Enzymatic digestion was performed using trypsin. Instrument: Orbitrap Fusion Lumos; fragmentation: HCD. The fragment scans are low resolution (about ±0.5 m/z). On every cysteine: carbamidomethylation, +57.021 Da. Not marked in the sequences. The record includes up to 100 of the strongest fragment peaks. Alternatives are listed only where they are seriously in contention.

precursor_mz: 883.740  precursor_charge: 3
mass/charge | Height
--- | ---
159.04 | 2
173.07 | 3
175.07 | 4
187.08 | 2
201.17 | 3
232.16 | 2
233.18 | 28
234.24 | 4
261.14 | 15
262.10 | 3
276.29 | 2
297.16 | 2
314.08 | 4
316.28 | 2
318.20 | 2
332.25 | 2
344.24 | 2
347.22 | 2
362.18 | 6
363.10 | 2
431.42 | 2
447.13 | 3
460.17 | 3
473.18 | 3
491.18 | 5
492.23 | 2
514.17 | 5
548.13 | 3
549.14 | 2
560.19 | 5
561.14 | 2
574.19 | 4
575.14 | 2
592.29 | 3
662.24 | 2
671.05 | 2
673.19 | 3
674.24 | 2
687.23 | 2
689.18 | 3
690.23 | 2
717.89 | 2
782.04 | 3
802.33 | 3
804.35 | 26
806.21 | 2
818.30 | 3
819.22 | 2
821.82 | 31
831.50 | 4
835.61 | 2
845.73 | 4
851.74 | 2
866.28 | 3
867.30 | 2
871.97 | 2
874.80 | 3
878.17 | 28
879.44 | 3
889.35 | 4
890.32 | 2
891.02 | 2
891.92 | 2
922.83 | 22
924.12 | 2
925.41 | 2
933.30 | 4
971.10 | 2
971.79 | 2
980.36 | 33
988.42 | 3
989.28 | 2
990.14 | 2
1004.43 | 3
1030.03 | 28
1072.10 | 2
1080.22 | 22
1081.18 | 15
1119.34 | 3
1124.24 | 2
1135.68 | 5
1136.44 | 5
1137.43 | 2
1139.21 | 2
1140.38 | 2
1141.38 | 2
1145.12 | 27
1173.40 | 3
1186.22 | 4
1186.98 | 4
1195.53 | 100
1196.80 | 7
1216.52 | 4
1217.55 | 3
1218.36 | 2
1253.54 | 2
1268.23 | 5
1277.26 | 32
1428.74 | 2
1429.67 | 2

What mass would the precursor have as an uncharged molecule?
Evaluating 3 × (m/z − 1.00728) gives 2648.198 Da.

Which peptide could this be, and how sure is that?
PYTETVDSDGRPDEVVAEEAWQR
Estimated confidence: 0.99

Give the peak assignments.
175.07 y1 | 560.19 y4 | 818.30 y6 | 889.35 y7 | 988.42 y8 | 1216.52 y10 | 1428.74 y12 | 821.82 y14++ | 922.83 y16++ | 980.36 y17++ | 1080.22 y19++ | 1195.53 y21++ | 261.14 b2 | 362.18 b3 | 491.18 b4 | 592.29 b5 | 782.04 b14++ | 831.50 b15++ | 344.24 b3-H2O | 473.18 b4-H2O | 574.19 b5-H2O | 233.18 a2 | 363.10 b3 13C | 492.23 b4 13C | 561.14 y4 13C | 575.14 b5-H2O 13C | 890.32 y7 13C | 989.28 y8 13C | 1217.55 y10 13C | 1429.67 y12 13C

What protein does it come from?
Ubiquitin carboxyl-terminal hydrolase 19 (USP19, O94966, Homo sapiens), residues 611 to 633.

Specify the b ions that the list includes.
b2, b3, b4, b5, b14 and b15.